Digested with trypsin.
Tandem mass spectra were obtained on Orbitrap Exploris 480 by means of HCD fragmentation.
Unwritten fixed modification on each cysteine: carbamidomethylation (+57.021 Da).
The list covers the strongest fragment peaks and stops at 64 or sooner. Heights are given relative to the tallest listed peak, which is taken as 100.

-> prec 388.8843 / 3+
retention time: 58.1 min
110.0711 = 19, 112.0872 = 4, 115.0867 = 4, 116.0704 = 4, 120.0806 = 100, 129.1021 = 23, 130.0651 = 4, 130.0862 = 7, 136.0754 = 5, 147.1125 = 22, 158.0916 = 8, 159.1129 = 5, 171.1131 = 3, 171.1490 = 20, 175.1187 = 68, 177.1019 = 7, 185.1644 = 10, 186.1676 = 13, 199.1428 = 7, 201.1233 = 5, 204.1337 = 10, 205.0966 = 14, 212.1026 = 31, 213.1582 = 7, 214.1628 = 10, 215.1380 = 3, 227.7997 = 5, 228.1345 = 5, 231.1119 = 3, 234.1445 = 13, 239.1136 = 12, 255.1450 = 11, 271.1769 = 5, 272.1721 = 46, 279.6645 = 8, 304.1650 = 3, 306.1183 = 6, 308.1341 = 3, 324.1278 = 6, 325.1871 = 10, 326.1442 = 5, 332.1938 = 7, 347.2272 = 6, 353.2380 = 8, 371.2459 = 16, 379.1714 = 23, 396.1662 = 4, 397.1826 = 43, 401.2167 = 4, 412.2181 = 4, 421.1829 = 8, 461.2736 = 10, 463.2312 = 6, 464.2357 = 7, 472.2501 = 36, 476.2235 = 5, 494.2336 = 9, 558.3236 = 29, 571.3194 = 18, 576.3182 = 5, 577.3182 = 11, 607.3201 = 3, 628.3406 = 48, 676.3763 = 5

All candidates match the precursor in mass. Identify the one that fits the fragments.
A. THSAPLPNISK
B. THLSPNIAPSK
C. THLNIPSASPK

A, that is, THSAPLPNISK. Matched b and y ions: 12 for A, 3 for B and 3 for C.

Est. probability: 99%
Ions assigned: 110.0711 immonium H, 129.1021 y1-H2O+, 130.0862 y1-NH3+, 147.1125 y1+, 234.1445 y2+, 239.1136 b2+, 279.6645 y5++, 304.1650 b6++, 308.1341 b3-H2O+, 325.1871 internal LPN, 326.1442 b3+, 347.2272 y3+, 379.1714 b4-H2O+, 397.1826 b4+, 412.2181 internal PNIS, 461.2736 y4+, 476.2235 b5-H2O+, 494.2336 b5+, 558.3236 y5+, 607.3201 b6+